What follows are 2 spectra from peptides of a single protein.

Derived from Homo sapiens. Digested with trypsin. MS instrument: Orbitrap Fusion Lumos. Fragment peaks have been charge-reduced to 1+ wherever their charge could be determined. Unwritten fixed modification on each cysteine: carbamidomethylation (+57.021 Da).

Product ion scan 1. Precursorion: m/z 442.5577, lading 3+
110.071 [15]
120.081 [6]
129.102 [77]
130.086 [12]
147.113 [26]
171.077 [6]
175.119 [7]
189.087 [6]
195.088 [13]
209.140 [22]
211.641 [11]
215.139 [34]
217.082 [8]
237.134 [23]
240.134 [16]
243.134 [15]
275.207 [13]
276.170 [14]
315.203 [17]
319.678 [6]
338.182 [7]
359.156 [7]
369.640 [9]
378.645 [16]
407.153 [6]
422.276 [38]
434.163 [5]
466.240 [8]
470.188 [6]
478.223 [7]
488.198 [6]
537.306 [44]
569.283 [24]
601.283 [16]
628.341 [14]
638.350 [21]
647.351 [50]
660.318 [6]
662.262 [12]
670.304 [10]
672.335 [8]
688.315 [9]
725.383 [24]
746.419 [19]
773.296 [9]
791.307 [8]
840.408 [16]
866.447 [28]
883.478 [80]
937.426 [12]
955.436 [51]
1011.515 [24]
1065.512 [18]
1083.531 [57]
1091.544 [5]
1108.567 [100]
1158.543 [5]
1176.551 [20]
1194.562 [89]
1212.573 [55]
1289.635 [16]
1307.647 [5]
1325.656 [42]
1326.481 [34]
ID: LEKDDSTDFKK (confident)
What each peak is: 147.113 -> y1+, 275.207 -> y2+, 422.276 -> y3+, 211.641 -> y3++, 537.306 -> y4+, 638.350 -> y5+, 319.678 -> y5++, 725.383 -> y6+, 840.408 -> y7+, 955.436 -> y8+, 478.223 -> y8++, 1083.531 -> y9+, 1212.573 -> y10+, 243.134 -> b2+, 601.283 -> b5+, 688.315 -> b6+, 129.102 -> y1-H2O+, 130.086 -> y1-NH3+, 937.426 -> y8-H2O+, 1065.512 -> y9-H2O+, 1194.562 -> y10-H2O+, 670.304 -> b6-H2O+, 215.139 -> a2+, 660.318 -> a6+, 1325.656 -> precursor+, 171.077 -> int. ST-H2O, 189.087 -> int. ST, 217.082 -> int. TD, 276.170 -> int. FK, 359.156 -> int. KDD, 488.198 -> int. EKDD, 120.081 -> immonium F

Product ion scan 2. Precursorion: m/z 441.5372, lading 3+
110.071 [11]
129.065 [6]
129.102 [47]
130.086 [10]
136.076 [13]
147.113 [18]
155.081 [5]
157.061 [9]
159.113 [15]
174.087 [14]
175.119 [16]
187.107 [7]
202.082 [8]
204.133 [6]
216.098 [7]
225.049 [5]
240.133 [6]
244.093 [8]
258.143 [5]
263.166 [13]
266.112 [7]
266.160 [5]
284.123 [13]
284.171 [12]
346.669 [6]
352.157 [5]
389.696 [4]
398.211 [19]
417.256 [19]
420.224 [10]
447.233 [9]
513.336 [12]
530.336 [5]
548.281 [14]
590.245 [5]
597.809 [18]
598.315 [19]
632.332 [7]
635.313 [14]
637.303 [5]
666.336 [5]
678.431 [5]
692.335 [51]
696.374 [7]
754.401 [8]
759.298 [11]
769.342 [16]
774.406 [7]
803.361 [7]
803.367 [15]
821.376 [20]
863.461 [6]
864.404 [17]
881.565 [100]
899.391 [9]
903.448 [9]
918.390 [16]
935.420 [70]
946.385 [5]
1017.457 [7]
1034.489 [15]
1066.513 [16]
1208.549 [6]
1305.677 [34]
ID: NSSVNEGSTYHK (confident)
What each peak is: 147.113 -> y1+, 284.171 -> y2+, 447.233 -> y3+, 548.281 -> y4+, 635.313 -> y5+, 692.335 -> y6+, 346.669 -> y6++, 821.376 -> y7+, 935.420 -> y8+, 1034.489 -> y9+, 1208.549 -> y11+, 202.082 -> b2+, 129.102 -> y1-H2O+, 130.086 -> y1-NH3+, 266.160 -> y2-H2O+, 803.367 -> y7-H2O+, 918.390 -> y8-NH3+, 1017.457 -> y9-NH3+, 174.087 -> a2+, 110.071 -> immonium H, 136.076 -> immonium Y

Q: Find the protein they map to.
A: Protein phosphatase 1 regulatory subunit 12A (PPP1R12A, O14974).

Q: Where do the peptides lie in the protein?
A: NSSVNEGSTYHK (540-551), LEKDDSTDFKK (924-934).

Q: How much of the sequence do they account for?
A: They cover 23 of 1030 residues (2%).